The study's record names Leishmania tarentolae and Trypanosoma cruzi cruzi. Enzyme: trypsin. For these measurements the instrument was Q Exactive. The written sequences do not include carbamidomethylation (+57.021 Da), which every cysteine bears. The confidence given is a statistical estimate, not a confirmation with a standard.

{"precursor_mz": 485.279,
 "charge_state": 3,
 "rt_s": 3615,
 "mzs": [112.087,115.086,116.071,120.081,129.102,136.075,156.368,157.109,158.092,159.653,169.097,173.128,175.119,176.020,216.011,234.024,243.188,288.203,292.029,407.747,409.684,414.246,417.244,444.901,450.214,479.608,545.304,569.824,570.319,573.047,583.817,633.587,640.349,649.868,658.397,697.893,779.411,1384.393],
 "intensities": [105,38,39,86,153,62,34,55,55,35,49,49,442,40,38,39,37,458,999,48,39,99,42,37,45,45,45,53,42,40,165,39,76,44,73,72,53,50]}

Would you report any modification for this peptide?
None to report.

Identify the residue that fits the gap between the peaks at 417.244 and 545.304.
Gap of 128.060 observed, consistent with residue mass 128.059 for glutamine (Q).

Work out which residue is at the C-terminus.
Arginine [R].

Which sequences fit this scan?
RAVSPERLQELR [secure]

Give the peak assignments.
288.203 = y2; 175.119 = y1; 583.817 = b10(2+); 112.087 = R-NH3 immonium; 414.246 = b4; 640.349 = b6; 157.109 = y1-H2O; 158.092 = y1-NH3; 779.411 = b7-NH3; 407.747 = y6(2+); 479.608 = prec-NH3(3+); 545.304 = y4; 417.244 = y3

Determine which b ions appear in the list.
b4, b6 and b10.